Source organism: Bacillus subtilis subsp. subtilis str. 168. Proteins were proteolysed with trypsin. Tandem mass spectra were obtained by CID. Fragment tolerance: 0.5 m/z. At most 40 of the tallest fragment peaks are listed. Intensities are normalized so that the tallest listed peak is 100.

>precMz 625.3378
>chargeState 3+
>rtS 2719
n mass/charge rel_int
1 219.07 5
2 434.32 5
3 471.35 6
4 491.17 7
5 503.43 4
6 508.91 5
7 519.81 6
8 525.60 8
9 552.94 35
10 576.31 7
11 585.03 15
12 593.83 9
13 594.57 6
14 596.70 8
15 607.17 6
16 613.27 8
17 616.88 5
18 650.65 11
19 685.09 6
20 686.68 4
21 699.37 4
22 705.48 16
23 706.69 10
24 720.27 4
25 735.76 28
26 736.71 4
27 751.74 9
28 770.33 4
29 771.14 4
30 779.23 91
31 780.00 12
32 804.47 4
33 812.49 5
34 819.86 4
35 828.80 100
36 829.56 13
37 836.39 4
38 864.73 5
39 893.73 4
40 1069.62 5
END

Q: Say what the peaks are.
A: 503.43 -> y5 | 525.60 -> y10^2 | 593.83 -> y11^2 +H | 650.65 -> y12^2 +L | 735.76 -> y14^2 +GL | 779.23 -> y15^2 +S | 828.80 -> y16^2 +V | 552.94 -> y16^3 | 596.70 -> y17^3 +M | 219.07 -> b2 +SM | 491.17 -> b9^2 | 686.68 -> b13^2 | 864.73 -> b17^2 | 804.47 -> y8-H2O | 585.03 -> y11-H2O^2

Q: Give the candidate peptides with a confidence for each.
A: SMVSGLLHRAGFDSVLGK
Conf.: 99%

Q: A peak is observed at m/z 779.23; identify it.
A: That's y15^2 at m/z 779.23, in other words the last 15 residues (SGLLHRAGFDSVLGK), charge 2+.